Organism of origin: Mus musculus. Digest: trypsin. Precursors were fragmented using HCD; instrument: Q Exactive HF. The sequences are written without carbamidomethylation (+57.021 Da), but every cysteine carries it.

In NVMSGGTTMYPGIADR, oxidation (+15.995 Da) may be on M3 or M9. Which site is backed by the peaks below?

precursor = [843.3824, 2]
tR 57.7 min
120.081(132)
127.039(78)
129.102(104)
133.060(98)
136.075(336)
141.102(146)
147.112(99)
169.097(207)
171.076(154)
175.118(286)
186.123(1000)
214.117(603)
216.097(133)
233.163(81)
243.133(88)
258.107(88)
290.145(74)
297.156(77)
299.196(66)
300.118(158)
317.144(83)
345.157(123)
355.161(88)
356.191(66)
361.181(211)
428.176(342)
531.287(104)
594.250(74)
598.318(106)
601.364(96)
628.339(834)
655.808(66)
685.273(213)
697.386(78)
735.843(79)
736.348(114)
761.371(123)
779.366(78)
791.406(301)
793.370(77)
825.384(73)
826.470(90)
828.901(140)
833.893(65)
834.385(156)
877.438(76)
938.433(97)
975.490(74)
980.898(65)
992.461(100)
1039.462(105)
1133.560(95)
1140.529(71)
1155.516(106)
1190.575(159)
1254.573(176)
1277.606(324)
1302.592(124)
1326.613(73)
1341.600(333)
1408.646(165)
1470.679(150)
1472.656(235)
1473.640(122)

Localization to M9 is in line with b3 at 345.157, y12 at 1254.573 and y13 at 1341.600; localization to M3 is not. It sits on M9: NVMSGGTTM(+15.99)YPGIADR.

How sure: 99%
What each peak is:
| m/z | ion |
|---|---|
| 136.075 | imm. Y |
| 175.118 | y1 |
| 186.123 | a2 |
| 214.117 | b2 |
| 216.097 | GGT internal |
| 290.145 | y2 |
| 317.144 | GGTT internal |
| 345.157 | b3 |
| 361.181 | y3 |
| 531.287 | y5 |
| 628.339 | y6 |
| 791.406 | y7 |
| 834.385 | p-H2O++ |
| 938.433 | y8 |
| 975.490 | y9-CH4SO |
| 1133.560 | y11-CH4SO |
| 1140.529 | y10 |
| 1190.575 | y12-CH4SO |
| 1254.573 | y12 |
| 1277.606 | y13-CH4SO |
| 1341.600 | y13 |
| 1408.646 | y14-CH4SO |
| 1472.656 | y14 |